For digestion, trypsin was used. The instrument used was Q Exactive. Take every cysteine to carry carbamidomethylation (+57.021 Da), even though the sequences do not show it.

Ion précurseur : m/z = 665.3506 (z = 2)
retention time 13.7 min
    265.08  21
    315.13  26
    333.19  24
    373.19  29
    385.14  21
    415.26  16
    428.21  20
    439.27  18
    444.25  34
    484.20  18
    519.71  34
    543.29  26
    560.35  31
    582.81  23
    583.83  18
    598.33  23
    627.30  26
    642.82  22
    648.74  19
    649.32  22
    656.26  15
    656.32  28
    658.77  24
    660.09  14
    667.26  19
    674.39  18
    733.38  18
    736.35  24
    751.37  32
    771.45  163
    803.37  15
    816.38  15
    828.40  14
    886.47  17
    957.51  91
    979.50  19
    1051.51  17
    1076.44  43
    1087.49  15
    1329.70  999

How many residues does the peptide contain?
Residue count: 12.

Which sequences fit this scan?
MLQADPNKVSAR, probability 0.99

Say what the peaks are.
333.19: y3, 373.19: b3, 428.21: int LQAD, 439.27: int PNKV, 543.29: y10++, 560.35: y5, 656.32: b6, 674.39: y6, 771.45: y7, 886.47: y8, 957.51: y9, 979.50: b9-H2O, 1329.70: parent

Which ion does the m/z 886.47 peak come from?
The peak at m/z 886.47 is assigned to y8, which represents the last 8 residues (DPNKVSAR), charge 1+.

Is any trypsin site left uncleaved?
Yes, 1: after K8.

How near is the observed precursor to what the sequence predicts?
m/z calculated: 665.3508. Resulting error: -0.3 ppm.

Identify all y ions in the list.
y3, y5, y6, y7, y8, y9 and y10.